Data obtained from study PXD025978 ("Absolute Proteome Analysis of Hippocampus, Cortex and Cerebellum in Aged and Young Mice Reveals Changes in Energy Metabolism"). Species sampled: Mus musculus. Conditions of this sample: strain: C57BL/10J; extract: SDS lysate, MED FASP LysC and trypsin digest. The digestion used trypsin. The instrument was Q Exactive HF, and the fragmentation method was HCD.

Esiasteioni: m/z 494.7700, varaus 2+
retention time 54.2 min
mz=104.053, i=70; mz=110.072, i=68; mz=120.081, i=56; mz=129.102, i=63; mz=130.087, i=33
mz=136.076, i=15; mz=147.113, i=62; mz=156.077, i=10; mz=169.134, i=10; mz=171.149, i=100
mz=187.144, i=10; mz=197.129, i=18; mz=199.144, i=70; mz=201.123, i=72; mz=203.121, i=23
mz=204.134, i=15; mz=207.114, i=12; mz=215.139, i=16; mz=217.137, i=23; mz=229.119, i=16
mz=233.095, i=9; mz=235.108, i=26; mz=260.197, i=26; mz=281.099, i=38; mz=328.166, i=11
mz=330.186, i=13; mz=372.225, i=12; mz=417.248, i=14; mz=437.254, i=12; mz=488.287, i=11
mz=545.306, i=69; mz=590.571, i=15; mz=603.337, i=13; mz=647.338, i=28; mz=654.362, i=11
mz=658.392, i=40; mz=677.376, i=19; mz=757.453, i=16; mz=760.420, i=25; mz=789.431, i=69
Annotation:
y1-18: 129.102
y1-17: 130.087
y1: 147.113
a2: 201.123
b2: 229.119
y8^2: 437.254
y6: 647.338
y7: 760.420
Potential peptides:
1. DIISQVDAK [0.99]
Mods: none
Calculated mass: 987.5237 Da
Precursor error: +1.8 ppm
Matched intensity: 25%
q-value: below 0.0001
From protein: Rho guanine nucleotide exchange factor 18 (Arhgef18, Q6P9R4)
Order taken from the database: S4-A8